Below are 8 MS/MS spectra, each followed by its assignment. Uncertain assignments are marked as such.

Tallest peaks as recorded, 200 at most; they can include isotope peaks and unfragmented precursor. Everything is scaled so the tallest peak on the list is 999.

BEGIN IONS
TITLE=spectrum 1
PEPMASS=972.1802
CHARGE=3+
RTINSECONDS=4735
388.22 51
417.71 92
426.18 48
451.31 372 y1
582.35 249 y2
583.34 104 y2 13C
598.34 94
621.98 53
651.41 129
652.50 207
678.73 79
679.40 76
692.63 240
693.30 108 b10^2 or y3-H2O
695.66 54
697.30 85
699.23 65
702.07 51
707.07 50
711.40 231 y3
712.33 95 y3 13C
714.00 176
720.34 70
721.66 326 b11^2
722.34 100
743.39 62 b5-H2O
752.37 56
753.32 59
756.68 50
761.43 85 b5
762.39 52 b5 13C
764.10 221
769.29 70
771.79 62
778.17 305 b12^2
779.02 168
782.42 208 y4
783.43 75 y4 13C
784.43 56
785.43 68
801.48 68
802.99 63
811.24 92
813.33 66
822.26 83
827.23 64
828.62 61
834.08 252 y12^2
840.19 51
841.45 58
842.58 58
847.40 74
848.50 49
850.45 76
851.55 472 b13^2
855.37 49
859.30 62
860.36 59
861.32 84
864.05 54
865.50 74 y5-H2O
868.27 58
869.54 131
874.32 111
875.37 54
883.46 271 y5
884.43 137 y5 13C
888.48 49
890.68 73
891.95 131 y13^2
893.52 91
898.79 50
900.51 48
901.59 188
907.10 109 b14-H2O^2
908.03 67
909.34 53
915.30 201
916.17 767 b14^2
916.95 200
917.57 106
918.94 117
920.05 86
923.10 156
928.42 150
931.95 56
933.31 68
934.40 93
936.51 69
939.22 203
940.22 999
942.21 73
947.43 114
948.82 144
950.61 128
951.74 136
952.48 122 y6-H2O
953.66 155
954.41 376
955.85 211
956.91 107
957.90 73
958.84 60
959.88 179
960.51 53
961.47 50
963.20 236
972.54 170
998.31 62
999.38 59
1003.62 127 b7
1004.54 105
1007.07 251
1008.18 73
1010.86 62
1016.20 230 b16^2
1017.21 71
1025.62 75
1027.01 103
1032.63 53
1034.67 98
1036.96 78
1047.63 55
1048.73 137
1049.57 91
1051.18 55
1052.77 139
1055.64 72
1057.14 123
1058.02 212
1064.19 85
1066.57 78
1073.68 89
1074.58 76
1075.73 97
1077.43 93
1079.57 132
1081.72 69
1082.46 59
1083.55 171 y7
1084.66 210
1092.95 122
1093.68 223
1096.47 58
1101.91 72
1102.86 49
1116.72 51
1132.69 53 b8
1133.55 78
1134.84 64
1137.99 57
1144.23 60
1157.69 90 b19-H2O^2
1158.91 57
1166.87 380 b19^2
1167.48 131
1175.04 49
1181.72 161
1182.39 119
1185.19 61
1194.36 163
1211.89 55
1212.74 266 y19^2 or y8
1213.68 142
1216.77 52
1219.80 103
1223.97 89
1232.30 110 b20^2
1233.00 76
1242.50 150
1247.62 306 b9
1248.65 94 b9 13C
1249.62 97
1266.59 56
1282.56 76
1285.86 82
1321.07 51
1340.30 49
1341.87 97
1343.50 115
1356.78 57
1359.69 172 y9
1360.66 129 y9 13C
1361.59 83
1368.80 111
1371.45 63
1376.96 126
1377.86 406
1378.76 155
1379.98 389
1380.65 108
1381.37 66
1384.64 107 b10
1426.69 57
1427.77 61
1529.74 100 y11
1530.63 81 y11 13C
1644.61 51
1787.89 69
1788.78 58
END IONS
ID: [+304.2071]-GQATVLEEDHGLFEISTAEMK[+304.2071] via the M+1 peak, probability 99%
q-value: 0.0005; Taxon: Homo sapiens; Observed mass: 2913.519 Da (M+1 peak)

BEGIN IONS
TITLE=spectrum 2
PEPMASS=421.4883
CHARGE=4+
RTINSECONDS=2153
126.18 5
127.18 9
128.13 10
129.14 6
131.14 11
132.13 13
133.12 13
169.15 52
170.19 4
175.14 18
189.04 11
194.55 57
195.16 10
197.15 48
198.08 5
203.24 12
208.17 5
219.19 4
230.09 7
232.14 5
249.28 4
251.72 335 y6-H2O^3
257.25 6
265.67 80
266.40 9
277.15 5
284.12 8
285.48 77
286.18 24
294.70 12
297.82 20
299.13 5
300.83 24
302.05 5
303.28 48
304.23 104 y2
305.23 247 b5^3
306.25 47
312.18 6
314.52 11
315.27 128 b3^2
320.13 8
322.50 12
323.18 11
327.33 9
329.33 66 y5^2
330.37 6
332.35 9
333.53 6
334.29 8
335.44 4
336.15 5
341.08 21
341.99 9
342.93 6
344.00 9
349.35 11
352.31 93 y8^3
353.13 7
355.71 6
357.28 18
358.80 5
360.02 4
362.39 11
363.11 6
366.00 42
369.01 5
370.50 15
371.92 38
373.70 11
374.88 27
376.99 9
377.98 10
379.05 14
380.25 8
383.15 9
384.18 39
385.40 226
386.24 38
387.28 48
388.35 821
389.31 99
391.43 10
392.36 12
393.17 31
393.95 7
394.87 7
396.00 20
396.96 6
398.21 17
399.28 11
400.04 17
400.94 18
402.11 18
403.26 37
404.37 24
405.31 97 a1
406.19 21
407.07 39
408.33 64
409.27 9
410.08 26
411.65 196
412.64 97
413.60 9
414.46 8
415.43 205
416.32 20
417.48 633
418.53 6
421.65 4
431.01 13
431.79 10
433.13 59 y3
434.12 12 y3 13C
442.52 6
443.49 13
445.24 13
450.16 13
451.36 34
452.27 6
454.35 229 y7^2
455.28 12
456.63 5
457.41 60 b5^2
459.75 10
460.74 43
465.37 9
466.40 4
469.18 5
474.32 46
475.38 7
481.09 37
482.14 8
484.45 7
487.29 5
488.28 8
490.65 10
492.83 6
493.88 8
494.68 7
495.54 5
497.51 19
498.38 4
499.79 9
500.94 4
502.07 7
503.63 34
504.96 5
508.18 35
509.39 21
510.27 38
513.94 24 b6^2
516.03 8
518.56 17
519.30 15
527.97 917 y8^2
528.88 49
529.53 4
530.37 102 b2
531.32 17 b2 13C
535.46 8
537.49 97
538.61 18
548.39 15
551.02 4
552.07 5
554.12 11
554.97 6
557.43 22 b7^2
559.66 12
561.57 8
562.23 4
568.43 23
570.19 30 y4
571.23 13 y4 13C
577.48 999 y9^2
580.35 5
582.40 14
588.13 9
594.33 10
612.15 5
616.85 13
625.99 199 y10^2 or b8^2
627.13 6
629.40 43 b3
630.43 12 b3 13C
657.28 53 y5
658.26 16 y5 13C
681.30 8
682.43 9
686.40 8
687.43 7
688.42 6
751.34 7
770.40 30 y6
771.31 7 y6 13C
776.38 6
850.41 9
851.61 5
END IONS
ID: K[+304.2071]PVFHLSHEER, probability 95%
Mass error: +1.0 ppm; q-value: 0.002; Taxon: Homo sapiens; Observed mass: 1681.924 Da

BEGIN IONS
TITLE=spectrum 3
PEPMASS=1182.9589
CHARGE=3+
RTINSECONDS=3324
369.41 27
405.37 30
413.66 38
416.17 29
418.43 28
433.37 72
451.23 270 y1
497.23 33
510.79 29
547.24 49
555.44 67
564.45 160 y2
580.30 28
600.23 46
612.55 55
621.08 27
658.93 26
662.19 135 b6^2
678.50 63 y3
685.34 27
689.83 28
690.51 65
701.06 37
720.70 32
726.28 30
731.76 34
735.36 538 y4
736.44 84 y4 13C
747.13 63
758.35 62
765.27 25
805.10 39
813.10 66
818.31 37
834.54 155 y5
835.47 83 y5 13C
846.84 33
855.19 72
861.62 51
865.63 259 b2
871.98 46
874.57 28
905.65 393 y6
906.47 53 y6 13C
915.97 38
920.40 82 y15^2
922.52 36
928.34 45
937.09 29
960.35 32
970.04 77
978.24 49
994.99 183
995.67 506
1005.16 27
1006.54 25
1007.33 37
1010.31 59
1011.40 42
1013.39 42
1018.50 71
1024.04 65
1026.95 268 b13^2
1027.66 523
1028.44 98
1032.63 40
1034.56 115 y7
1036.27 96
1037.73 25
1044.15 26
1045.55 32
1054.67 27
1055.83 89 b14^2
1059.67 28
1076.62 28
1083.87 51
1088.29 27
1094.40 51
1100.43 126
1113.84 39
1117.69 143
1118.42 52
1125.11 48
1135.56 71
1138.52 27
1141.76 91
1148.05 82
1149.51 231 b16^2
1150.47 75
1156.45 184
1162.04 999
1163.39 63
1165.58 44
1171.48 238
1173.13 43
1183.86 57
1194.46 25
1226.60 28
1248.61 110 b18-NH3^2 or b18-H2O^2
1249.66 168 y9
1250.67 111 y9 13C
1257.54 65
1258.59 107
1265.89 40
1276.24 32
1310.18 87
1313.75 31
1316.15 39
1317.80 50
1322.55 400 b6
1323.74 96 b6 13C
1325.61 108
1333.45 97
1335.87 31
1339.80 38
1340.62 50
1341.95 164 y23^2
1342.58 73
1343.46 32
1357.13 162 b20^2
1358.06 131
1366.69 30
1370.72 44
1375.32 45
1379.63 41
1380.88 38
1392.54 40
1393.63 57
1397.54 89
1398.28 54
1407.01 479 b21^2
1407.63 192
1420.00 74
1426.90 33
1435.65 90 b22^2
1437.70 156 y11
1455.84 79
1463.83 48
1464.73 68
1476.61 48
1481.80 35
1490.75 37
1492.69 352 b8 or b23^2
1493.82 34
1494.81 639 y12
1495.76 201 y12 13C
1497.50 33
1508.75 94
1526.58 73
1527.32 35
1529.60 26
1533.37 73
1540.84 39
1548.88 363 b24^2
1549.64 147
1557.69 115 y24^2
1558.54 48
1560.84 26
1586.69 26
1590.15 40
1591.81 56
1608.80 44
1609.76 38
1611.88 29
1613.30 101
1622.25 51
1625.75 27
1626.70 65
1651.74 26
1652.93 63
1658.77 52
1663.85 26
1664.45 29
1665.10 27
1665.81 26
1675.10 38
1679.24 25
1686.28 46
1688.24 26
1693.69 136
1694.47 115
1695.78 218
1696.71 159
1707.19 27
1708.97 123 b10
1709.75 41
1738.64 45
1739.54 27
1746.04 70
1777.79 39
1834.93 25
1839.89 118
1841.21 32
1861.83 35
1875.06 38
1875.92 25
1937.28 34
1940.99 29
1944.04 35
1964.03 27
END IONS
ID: [+304.2071]-QK[+304.2071]PM[+15.9949]NVGLSETQN[+0.9840]GGMSQEAVGNIK[+304.2071], probability 70% / [+304.2071]-QK[+304.2071]PM[+15.9949]N[+0.9840]VGLSETQNGGMSQEAVGNIK[+304.2071], probability 15% / [+304.2071]-QK[+304.2071]PM[+15.9949]NVGLSETQ[+0.9840]NGGMSQEAVGNIK[+304.2071], probability 15%
Same sequence; the site is what is uncertain.
Taxon: Homo sapiens; Observed mass: 3545.855 Da

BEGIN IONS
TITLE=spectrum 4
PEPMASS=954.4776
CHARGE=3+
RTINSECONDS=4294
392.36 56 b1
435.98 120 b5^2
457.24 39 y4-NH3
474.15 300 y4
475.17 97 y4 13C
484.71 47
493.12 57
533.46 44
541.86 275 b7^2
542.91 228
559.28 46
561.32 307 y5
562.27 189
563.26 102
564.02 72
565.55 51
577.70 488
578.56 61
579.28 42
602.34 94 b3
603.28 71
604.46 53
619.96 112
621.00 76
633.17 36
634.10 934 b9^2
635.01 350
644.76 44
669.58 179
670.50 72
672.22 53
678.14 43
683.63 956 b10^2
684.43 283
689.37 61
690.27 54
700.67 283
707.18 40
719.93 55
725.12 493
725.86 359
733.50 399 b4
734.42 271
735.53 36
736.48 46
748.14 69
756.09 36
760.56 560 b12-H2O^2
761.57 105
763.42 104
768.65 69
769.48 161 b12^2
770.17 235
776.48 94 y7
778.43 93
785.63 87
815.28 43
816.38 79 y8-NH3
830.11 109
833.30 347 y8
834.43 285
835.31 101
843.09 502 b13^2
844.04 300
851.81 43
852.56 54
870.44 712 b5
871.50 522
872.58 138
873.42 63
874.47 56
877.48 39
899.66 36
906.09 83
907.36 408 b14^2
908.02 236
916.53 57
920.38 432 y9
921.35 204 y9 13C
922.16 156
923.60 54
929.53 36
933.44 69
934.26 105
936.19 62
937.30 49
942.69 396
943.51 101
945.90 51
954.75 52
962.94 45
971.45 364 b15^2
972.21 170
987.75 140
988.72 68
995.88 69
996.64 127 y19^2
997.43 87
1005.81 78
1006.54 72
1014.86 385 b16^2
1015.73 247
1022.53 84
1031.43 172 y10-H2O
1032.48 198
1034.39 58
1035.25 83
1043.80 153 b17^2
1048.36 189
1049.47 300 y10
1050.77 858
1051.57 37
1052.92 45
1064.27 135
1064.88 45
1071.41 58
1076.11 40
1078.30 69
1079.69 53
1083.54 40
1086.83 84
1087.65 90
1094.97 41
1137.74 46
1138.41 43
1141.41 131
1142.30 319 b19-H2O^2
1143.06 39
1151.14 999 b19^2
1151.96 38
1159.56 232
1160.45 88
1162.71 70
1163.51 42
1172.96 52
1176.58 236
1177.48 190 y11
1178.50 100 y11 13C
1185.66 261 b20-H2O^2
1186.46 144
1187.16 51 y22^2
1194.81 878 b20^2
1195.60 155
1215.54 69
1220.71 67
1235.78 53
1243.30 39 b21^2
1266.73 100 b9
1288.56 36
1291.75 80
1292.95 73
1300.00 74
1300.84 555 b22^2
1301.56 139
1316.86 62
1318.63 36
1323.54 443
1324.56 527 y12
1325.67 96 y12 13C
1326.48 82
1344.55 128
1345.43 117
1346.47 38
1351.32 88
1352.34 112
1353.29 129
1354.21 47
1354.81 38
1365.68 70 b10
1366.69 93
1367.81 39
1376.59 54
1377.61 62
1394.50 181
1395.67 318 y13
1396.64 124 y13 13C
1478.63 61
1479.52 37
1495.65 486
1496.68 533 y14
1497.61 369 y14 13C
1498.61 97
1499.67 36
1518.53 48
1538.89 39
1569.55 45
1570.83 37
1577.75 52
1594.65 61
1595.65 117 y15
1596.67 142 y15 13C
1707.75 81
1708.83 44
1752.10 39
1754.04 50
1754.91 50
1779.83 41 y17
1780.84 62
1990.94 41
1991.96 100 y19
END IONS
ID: [+304.2071]-SPLMHPDALVTAFQQ[+0.9840]SGSQSPDSR, probability 50% / [+304.2071]-SPLMHPDALVTAFQ[+0.9840]QSGSQSPDSR, probability 40%
Same sequence; the site is what is uncertain.
Taxon: Homo sapiens; Observed mass: 2860.411 Da

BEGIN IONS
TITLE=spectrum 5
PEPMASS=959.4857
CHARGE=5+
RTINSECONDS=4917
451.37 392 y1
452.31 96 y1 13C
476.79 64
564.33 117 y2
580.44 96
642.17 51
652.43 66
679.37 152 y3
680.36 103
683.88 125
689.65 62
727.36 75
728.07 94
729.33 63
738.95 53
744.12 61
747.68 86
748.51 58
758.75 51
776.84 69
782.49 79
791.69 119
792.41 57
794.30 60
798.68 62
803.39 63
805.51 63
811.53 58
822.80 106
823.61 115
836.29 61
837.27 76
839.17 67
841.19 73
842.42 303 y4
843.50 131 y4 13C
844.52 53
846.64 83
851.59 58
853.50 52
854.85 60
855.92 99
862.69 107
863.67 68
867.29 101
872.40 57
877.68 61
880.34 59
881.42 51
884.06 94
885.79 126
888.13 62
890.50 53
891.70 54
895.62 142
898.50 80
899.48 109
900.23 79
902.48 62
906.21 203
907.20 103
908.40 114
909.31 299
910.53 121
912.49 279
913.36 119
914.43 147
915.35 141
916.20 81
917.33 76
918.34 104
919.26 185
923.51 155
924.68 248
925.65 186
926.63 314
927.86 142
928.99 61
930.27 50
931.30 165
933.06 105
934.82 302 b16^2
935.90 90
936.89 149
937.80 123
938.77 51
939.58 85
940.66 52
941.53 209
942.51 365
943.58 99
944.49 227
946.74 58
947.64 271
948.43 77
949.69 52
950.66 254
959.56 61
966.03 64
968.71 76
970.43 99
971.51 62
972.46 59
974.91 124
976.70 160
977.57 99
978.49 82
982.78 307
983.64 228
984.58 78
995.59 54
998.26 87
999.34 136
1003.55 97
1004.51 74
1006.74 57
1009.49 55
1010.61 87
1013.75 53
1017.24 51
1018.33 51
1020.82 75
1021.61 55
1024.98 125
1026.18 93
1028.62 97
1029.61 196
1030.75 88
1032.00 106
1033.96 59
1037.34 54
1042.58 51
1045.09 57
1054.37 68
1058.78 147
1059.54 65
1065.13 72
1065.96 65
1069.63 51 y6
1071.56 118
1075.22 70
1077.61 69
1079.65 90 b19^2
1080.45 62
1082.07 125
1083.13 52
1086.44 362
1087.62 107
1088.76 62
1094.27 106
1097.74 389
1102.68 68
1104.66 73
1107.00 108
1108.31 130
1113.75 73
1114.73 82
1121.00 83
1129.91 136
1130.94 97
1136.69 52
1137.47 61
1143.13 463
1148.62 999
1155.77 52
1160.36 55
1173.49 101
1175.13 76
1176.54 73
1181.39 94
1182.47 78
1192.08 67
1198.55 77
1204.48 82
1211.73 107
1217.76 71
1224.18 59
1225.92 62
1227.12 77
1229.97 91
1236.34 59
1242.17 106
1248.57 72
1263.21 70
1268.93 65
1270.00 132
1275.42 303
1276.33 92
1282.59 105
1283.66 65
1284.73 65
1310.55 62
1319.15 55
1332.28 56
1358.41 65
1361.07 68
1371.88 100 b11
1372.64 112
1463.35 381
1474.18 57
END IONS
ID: [+304.2071]-TAQALAQLAAQHSQ[+0.9840]SGSTTTSSWDMGSTTQSPSLVQYDLK[+304.2071] via the M+1 peak, probability 25% / [+304.2071]-TAQALAQLAAQ[+0.9840]HSQSGSTTTSSWDMGSTTQSPSLVQYDLK[+304.2071] via the M+1 peak, probability 20% / [+304.2071]-TAQALAQ[+0.9840]LAAQHSQSGSTTTSSWDMGSTTQSPSLVQYDLK[+304.2071] via the M+1 peak, probability 20% / [+304.2071]-TAQ[+0.9840]ALAQLAAQHSQSGSTTTSSWDMGSTTQSPSLVQYDLK[+304.2071] via the M+1 peak, probability 15%
Observed mass: 4792.392 Da (M+1 peak)

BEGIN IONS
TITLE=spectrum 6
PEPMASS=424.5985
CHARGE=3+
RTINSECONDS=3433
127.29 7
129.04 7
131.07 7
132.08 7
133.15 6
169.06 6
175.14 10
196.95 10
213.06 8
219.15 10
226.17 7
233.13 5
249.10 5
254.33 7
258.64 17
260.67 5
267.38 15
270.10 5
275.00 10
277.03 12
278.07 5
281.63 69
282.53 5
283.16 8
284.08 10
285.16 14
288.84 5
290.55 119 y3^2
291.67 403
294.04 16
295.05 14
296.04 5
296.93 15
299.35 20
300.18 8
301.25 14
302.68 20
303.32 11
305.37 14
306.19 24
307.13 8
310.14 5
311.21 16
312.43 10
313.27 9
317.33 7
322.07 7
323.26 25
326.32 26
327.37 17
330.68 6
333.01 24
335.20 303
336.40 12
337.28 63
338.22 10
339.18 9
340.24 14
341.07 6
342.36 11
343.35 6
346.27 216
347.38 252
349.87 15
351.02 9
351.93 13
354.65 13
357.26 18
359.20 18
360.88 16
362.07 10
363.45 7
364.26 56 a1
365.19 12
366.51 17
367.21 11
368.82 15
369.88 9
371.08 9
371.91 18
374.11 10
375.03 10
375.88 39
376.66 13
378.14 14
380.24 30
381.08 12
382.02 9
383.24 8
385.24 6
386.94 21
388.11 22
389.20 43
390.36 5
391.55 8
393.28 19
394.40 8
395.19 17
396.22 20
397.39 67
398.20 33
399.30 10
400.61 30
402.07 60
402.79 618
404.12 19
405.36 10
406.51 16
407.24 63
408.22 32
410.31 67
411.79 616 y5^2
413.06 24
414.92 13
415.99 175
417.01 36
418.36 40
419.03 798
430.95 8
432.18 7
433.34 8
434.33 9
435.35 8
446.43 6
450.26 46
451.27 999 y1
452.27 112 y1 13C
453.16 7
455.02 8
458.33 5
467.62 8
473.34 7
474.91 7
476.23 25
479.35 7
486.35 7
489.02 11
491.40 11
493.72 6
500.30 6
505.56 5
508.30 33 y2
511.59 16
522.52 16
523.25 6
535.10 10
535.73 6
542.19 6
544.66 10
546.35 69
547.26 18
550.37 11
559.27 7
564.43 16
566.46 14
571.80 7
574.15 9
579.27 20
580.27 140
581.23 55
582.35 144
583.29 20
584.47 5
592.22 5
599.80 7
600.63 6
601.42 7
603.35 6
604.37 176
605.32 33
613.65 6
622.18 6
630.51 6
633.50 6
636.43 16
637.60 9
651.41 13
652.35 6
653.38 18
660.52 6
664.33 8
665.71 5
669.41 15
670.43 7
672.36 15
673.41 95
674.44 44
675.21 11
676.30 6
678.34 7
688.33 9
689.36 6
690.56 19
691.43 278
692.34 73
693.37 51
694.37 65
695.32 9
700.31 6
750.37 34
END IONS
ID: [+304.2071]-SGRSAGK[+304.2071] via the M+1 peak, probability 70%
Observed mass: 1270.774 Da (M+1 peak)

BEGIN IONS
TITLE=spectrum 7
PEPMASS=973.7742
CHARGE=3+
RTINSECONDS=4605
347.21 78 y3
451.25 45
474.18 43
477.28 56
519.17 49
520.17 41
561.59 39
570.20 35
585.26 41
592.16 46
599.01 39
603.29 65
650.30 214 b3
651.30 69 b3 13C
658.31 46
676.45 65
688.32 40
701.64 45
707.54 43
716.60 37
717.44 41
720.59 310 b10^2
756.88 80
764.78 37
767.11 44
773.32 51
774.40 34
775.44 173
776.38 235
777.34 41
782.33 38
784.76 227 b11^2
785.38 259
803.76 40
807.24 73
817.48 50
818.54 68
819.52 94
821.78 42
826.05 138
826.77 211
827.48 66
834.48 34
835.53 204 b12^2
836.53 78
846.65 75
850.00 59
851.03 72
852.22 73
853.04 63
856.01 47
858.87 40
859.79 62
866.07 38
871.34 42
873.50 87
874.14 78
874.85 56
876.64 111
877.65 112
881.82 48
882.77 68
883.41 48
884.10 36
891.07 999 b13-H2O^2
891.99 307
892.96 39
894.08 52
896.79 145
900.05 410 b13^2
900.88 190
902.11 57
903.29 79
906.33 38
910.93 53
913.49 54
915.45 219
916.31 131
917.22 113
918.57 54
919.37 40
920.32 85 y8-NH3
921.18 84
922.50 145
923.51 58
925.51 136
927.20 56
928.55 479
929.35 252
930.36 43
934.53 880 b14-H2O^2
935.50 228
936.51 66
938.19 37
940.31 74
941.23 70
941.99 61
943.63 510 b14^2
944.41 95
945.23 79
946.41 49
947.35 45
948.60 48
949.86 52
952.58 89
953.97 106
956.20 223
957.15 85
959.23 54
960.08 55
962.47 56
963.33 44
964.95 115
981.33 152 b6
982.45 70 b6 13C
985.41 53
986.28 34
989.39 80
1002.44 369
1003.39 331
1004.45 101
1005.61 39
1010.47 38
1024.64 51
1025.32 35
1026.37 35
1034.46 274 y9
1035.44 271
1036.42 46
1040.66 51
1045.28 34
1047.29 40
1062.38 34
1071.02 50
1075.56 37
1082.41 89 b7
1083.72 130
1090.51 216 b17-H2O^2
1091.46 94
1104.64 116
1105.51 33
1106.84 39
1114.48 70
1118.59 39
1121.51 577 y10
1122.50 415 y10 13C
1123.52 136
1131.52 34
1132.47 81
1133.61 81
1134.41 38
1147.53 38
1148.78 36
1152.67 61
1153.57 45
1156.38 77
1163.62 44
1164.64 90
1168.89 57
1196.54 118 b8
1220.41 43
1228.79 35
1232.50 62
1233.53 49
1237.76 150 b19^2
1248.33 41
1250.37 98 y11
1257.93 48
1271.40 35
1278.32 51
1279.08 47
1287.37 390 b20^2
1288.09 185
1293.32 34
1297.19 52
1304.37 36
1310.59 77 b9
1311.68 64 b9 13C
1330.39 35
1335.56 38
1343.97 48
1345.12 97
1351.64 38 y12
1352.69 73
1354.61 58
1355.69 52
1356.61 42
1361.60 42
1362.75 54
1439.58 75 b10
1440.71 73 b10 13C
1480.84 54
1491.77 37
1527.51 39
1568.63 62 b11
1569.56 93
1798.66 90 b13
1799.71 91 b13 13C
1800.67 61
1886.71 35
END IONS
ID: [+304.2071]-DVMSDETNNEETESPSQEFVNIT, probability 90%
Mass error: +2.5 ppm; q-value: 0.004; Taxon: Homo sapiens; Observed mass: 2918.301 Da; Cleavage: one end was not made by the enzyme

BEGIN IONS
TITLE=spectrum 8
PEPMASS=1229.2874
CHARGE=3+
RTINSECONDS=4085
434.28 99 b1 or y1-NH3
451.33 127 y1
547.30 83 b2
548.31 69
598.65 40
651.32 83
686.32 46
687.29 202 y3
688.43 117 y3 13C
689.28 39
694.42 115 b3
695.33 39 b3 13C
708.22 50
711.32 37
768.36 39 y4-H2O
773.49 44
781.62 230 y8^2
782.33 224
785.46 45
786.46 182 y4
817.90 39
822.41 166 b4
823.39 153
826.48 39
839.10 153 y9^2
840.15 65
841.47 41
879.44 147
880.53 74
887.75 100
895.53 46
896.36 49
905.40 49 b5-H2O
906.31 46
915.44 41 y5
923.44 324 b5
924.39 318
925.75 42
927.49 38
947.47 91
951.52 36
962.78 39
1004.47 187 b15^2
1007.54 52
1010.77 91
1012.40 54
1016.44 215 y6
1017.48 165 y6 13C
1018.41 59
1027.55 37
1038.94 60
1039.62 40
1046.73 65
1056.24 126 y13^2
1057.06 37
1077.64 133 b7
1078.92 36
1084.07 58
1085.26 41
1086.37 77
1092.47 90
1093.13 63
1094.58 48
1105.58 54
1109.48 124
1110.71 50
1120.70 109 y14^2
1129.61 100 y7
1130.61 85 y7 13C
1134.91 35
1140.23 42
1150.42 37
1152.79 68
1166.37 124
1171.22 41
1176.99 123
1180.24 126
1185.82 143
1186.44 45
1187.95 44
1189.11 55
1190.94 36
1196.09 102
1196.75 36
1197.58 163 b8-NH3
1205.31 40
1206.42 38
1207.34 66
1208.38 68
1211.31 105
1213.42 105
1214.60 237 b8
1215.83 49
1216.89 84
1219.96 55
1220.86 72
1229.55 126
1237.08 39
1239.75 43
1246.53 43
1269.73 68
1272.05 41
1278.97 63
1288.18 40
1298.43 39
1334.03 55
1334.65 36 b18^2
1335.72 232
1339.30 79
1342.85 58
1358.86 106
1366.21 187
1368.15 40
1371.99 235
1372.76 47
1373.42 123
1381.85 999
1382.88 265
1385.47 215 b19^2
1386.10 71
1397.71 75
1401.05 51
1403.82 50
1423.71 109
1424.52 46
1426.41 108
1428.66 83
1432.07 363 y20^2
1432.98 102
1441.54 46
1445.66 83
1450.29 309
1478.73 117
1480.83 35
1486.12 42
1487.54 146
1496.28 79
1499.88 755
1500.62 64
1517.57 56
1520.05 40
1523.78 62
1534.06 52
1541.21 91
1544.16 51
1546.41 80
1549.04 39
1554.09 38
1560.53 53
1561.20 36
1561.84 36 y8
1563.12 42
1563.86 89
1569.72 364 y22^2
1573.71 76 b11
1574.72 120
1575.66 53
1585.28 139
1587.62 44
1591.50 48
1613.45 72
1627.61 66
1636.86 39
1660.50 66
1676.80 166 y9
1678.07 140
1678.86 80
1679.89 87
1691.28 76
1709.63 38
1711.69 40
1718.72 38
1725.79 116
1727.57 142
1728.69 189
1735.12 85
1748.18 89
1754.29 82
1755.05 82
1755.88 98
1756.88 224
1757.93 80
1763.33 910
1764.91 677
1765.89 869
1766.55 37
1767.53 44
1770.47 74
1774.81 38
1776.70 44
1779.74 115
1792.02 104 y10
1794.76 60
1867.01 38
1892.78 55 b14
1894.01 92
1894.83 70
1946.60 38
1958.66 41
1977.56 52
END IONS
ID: [+304.2071]-ELFQTPGHTEESMTDDK[+304.2071]ITEVSC[+45.9877]K[+304.2071] via the M+2 peak, probability 90% / [+304.2071]-ELFQ[+0.9840]TPGHTEESMTDDK[+304.2071]ITEVSC[+45.9877]K[+304.2071] via the M+1 peak, probability 10%
A deamidated peptide is hard to tell from a heavier isotope of the unmodified one.
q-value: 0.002; Taxon: Homo sapiens; Observed mass: 3684.840 Da (M+2 peak)

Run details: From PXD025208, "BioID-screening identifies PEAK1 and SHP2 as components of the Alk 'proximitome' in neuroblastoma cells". Sample origin: Homo sapiens. Recorded for this sample: strain: neuroblastoma cell line expressing inducible ALK-BirA*; material: cells; extract: streptavidin pull-down of biotinylated proteins. The enzyme used for digestion was trypsin. MS/MS on Orbitrap Fusion Lumos, fragmentation by CID. Fragment masses are of low resolution, good to about 0.5 m/z.